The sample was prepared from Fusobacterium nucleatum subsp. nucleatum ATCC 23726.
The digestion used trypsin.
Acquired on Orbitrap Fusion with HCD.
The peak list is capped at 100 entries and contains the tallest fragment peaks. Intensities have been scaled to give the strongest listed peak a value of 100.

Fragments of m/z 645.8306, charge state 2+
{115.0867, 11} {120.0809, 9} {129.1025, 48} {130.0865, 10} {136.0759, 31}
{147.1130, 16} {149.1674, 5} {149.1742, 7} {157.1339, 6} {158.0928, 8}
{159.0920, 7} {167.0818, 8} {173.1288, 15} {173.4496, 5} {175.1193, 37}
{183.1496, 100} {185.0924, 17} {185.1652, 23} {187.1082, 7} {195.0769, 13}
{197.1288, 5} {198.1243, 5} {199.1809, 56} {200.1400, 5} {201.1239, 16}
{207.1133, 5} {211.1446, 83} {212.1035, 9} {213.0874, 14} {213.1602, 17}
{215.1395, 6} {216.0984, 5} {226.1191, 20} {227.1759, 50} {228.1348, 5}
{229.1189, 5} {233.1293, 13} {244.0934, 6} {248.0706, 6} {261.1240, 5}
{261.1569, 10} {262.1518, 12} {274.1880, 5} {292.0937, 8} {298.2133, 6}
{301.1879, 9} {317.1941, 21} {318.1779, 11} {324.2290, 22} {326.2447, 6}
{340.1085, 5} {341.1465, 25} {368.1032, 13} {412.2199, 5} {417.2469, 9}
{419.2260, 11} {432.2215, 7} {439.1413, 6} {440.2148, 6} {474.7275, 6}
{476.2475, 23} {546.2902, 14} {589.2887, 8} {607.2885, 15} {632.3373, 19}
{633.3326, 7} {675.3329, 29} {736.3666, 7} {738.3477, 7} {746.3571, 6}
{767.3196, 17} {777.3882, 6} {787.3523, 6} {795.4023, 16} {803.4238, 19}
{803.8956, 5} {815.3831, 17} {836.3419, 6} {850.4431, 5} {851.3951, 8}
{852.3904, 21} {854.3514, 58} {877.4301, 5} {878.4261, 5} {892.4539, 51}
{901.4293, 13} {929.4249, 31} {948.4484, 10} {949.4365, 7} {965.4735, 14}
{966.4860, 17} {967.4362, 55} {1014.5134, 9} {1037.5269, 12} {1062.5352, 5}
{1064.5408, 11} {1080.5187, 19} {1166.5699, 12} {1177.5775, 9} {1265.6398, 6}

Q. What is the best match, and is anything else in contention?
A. IPIISC[Carbamidomethyl]MGTGNK 99%

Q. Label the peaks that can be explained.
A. 129.1025 -> y1-H2O+, 130.0865 -> y1-NH3+, 147.1130 -> y1+, 183.1496 -> a2+, 211.1446 -> b2+, 216.0984 -> int GTG, 261.1569 -> y2+, 318.1779 -> y3+, 324.2290 -> b3+, 419.2260 -> y4+, 476.2475 -> y5+, 589.2887 -> y11++, 607.2885 -> y6+, 767.3196 -> y7+, 836.3419 -> y8-H2O+, 854.3514 -> y8+, 967.4362 -> y9+, 1080.5187 -> y10+, 1177.5775 -> y11+
Likely also present: DPNPQDVEAYKEELER [z=3] - 175.1193 -> y1+, 213.0874 -> b2+, 417.2469 -> y3+, 546.2902 -> y4+, 675.3329 -> y5+, 803.4238 -> y6+, 966.4860 -> y7+, 1037.5269 -> y8+, 1166.5699 -> y9+, 1265.6398 -> y10+